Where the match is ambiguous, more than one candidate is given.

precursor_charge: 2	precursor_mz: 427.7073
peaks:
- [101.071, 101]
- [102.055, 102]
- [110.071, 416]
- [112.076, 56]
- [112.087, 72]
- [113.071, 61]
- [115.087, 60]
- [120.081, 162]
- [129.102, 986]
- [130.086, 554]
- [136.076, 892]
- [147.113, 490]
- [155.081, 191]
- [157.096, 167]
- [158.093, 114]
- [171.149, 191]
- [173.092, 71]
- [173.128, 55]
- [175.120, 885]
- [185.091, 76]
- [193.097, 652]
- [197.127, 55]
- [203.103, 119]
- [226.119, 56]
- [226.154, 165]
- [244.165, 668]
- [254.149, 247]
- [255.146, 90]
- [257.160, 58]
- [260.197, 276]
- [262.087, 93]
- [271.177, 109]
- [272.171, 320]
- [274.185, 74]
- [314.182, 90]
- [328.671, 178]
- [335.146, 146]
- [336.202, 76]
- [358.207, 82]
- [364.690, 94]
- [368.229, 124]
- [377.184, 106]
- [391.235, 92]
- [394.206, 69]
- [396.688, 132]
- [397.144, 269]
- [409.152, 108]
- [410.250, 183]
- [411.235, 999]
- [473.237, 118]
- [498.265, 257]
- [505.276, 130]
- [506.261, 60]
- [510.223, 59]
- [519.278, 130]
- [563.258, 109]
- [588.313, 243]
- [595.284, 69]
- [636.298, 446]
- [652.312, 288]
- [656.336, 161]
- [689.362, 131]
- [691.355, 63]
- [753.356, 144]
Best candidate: TTM(ox)NFPK, secure
Elemental formula: C37H59N9O12S
Calculated monoisotopic mass: 853.4004 Da
Matched intensity: 32%
Bond coverage: 6 of 6
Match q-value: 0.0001
Protein: Regulator of microtubule dynamics protein 2 (Rmdn2, Q8BSE0)
Observed mass: 853.400 Da
What each peak is: 120.08 -> immonium F, 129.10 -> y1-H2O, 130.09 -> y1-NH3, 147.11 -> y1, 185.09 -> b2-H2O, 203.10 -> b2, 226.15 -> y2-H2O, 244.17 -> y2, 377.18 -> y6++, 391.24 -> y3, 409.15 -> internal M(ox)NF, 505.28 -> y4, 588.31 -> y5-CH4SO, 652.31 -> y5, 689.36 -> y6-CH4SO, 753.36 -> y6

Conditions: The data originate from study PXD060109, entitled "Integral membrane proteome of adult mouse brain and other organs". The material is from Mus musculus. Proteolytic enzyme: trypsin.